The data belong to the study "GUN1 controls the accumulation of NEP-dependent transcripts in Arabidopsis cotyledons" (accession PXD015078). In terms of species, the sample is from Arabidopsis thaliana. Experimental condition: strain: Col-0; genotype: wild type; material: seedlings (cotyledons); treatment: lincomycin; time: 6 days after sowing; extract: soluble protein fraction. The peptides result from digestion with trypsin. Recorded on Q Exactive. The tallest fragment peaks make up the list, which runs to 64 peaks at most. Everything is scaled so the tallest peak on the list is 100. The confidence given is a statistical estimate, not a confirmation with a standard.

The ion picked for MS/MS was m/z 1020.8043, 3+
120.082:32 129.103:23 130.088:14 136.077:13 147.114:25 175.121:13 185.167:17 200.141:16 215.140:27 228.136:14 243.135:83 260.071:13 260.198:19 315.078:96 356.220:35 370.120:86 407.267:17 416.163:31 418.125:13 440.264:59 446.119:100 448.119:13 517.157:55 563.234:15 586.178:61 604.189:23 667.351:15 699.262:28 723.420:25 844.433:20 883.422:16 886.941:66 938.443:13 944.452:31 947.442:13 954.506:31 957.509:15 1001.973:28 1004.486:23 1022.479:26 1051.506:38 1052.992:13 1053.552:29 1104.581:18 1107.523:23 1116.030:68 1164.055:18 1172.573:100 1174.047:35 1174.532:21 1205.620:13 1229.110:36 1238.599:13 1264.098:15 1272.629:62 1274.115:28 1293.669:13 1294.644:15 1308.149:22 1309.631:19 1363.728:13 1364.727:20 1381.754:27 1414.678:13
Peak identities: 120.082 imm(F) | 175.121 y1+ | 215.140 internal-LE-CO | 243.135 internal-LE | 315.078 b3+ | 356.220 internal-ILE | 418.125 a4+ | 440.264 y4+ | 446.119 b4+ | 517.157 b5+ | 586.178 b6-H2O+ | 604.189 b6+ | 699.262 b7-H2O+ | 844.433 y7+ | 886.941 y14++ | 944.452 y15++ | 957.509 y8+ | 1001.973 y16++ | 1051.506 y17++ | 1104.581 y9+ | 1107.523 y18-NH3++ | 1116.030 y18++ | 1164.055 y19-NH3++ | 1172.573 y19++ | 1205.620 y10+ | 1229.110 y20++ | 1264.098 y21-NH3++ | 1272.629 y21++ | 1308.149 y22++
First choice: C(+57.02)GN(-17.03)MASILEVDDC(+57.02)RNHTFIQFEPAPR (confidence 0.75)